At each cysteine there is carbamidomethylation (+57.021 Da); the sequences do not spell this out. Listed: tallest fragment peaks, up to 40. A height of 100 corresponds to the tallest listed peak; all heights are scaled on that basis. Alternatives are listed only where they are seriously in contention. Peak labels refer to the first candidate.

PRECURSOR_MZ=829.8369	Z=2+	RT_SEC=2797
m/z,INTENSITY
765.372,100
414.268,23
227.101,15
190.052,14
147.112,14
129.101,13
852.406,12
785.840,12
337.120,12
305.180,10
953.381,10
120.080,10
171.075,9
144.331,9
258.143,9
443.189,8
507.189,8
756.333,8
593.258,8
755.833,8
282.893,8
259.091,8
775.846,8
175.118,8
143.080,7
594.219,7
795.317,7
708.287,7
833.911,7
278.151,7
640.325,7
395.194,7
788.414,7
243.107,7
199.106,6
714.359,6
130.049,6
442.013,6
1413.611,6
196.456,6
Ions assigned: 147.112 y1, 129.101 y1-H2O, 852.406 y7, 395.194 y3, 788.414 y7-CH4SO
Assignment: DSSGSDEETENLM[Oxidation]TK [possible]
Measured neutral mass: 1657.659 Da

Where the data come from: Sample: Sparus aurata. The sample: material: skin mucus; treatment: hypoxia. Peptides were generated by digestion with trypsin. Instrument | Q Exactive.